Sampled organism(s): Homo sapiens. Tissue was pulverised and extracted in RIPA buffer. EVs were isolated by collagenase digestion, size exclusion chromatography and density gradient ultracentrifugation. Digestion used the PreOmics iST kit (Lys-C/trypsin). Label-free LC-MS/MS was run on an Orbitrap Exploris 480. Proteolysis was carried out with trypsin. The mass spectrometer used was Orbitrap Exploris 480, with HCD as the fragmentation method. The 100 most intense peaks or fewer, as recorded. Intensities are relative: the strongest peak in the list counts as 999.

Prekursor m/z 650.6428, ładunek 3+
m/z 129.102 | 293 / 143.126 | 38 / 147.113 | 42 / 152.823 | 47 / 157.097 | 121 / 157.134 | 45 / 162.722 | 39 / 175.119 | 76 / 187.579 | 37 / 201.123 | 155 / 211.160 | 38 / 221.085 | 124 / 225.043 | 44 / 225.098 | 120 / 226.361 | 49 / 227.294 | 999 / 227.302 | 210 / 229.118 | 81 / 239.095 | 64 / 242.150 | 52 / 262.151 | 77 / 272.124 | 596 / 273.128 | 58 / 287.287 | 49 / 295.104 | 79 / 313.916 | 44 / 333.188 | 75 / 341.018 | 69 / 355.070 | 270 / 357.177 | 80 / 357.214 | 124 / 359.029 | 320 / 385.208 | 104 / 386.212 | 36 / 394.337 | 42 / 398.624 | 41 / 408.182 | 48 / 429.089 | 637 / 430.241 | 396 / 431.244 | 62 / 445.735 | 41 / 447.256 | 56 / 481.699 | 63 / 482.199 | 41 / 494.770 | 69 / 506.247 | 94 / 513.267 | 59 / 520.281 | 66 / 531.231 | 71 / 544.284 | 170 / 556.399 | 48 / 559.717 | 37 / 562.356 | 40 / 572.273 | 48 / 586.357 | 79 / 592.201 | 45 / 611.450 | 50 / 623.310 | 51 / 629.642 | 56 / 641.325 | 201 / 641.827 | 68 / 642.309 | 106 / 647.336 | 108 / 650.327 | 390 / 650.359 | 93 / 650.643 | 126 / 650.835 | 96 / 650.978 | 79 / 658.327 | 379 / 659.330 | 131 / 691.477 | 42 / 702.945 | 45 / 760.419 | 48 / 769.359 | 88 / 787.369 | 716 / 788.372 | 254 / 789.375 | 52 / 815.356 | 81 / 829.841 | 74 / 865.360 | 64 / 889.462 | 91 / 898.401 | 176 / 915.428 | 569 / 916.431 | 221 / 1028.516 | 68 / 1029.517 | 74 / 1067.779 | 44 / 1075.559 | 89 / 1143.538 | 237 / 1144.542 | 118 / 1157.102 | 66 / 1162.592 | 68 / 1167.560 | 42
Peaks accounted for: 147.113 y1 +K | 447.256 y4 +N[Deamidated]GK | 647.336 y6 +AE | 760.419 y7 +L | 889.462 y8 +E | 494.770 y9(2+) +V | 815.356 b7 | 408.182 b7(2+) | 481.699 b8(2+) +M[Oxidation] | 531.231 b9(2+) +V | 129.102 y1-H2O | 829.841 b15-NH3(2+) | 650.643 prec(3+) | 482.199 b8(2+) isotope | 650.978 prec(3+) isotope
Peptide: EERGDEVM[Oxidation]VELAEN[Deamidated]GKK
Confidence: 0.65